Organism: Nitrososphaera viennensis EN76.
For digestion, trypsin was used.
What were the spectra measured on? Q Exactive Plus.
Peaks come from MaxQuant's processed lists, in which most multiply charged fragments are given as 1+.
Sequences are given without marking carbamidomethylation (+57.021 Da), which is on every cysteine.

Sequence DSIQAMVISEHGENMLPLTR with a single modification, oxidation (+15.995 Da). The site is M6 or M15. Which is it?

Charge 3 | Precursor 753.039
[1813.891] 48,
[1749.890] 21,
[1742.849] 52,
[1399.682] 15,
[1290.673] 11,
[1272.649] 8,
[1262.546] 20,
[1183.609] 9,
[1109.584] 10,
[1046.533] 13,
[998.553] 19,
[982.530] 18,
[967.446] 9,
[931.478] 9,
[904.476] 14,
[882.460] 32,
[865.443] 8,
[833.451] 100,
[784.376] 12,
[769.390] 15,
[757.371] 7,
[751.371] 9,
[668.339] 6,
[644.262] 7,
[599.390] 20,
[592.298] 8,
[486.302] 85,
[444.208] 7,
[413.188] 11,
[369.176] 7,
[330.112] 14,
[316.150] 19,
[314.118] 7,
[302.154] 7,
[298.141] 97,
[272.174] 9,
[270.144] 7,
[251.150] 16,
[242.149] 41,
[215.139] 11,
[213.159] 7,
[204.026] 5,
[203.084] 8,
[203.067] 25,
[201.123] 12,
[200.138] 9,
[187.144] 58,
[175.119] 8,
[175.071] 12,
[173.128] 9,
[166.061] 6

It is M15, and not M6, that fits y10++ at 592.298, y9 at 1046.533 and y12 at 1399.682. The position is M15, as in DSIQAMVISEHGENM(ox)LPLTR.

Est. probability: 99%
Assignments: b3-H2O at 298.141 | y4 at 486.302 | internal LT-CO at 187.144 | y15 at 1742.849 | y16 at 1813.891 | internal IQ at 242.149 | b2 at 203.067 | y16-CH4SO at 1749.890 | y5 at 599.390 | b3 at 316.150 | y9-CH4SO at 982.530 | y12 at 1399.682 | y9 at 1046.533 | a2 at 175.071 | internal SI at 201.123 | internal LT at 215.139 | internal SI-CO at 173.128 | internal AM at 203.084 | y10++ at 592.298 | y1 at 175.119 | internal AMV at 302.154 | b4 at 444.208 | internal VI at 213.159